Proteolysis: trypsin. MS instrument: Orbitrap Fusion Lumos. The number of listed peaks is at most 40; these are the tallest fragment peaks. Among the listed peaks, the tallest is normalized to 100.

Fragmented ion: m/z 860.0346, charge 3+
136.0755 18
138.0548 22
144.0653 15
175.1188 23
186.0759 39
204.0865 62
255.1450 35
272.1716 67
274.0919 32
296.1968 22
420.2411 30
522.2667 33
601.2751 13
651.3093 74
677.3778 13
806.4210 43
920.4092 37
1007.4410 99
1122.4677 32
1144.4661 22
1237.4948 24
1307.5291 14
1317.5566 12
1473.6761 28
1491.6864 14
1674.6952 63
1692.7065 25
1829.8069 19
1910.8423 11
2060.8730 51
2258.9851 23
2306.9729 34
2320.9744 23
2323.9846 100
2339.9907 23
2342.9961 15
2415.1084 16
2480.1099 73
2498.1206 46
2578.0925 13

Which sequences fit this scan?
(tmtpro)-DVGTEPRS(ph)DDDSPGDESYPR (99%)

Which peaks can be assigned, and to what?
y_1 +R 175.1188
y_2 +P 272.1716
y_4 +SY 522.2667
y_5 +E 651.3093
y_8 +PGD 920.4092
y_9 +S 1007.4410
y_10 +D 1122.4677
y_11 +D 1237.4948
b_1 +(tmtpro)-D 420.2411
b_4 +VGT 677.3778
b_5 +E 806.4210
y_2-NH3 255.1450
y_15-H3PO4 1674.6952
y_19-H3PO4 2060.8730
b_11-H3PO4 1473.6761
b_15-H3PO4 1829.8069
prec 2578.0925
immonium Y 136.0755

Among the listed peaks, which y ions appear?
y1, y2, y4, y5, y8, y9, y10 and y11.